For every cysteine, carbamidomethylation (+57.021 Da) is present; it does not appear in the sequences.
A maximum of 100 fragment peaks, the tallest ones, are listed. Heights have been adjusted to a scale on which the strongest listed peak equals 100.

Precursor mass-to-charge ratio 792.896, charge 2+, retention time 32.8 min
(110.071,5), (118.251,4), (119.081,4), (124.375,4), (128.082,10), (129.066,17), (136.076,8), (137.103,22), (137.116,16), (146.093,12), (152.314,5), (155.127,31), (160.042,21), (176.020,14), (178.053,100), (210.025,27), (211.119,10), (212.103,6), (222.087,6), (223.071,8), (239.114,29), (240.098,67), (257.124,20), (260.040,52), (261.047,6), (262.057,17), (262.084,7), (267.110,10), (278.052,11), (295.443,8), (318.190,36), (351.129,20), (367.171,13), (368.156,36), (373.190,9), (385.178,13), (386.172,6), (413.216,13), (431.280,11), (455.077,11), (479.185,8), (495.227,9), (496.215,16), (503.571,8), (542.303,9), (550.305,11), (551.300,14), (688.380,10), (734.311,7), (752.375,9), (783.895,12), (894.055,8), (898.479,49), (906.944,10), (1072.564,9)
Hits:
  QQQQQQQEQLYK[+8.0142] (confident, 99%)
Chemical formula: C60[13C]6H105N19[15N]2O24
Calculated mass: 1583.7783 Da
Intensity explained: 38%
Source protein: Protein PRRC2B (PRRC2B, Q5JSZ5)
Position in protein: 631-642
Taxon: Homo sapiens
Neutral mass: 1583.777 Da
Marked peaks:
136.08 Imm-Y
137.12 y1-H2O
155.13 y1
239.11 b2-H2O
240.10 b2-NH3
257.12 b2
318.19 y2
367.17 b3-H2O
368.16 b3-NH3
385.18 b3
431.28 y3
495.23 b4-H2O
496.22 b4-NH3
542.30 y4-NH3
688.38 y5
783.90 prec-H2O^2
1072.56 y8

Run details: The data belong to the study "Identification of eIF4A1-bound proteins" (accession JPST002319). The specimen is from Homo sapiens. The sample: strain: HEK293; material: cells; extract: streptavidin pulldown; silac mix: light naive cells vs heavy SBP-tagged eIF4A1-expressing cells. Cleavage enzyme: trypsin. MS instrument: Q Exactive.